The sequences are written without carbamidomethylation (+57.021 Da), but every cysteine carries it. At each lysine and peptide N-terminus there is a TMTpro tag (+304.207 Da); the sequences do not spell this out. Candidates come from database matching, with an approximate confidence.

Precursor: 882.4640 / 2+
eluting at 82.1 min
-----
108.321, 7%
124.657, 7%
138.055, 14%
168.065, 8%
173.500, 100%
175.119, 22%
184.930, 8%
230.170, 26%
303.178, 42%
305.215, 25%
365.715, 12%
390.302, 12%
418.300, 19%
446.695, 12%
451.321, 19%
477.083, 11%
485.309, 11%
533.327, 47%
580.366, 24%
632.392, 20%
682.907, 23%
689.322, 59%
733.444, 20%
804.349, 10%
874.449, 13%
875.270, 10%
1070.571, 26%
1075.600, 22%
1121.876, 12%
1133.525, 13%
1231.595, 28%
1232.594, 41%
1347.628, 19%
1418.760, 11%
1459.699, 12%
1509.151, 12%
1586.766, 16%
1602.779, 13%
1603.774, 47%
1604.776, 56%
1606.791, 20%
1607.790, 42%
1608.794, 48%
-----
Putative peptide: LDVTVQDQEEQR
Estimated probability: 0.90
PTMs: only the fixed ones; Theoretical neutral mass: 1762.9022 Da; Share of listed intensity explained: 36%; Cleavages seen: 8 of 11; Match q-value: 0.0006; From protein: Ethanolamine kinase 1 (Etnk1, Q9D4V0)
Assigned peaks: y(1) 175.119 | y(2) 303.178 | intact tag 305.215 | a(1) 390.302 | b(1) 418.300 | b(2) 533.327 | b(3) 632.392 | y(5) 689.322 | b(4) 733.444 | y(6) 804.349 | b(7) 1075.600 | y(10) 1231.595 | y(10) iso1 1232.594

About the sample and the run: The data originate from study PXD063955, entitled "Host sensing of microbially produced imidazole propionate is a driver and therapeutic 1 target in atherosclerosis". The sample was obtained from Mus musculus. Digested with trypsin. The peptide ions were fragmented by HCD; the mass spectrometer was Orbitrap Fusion.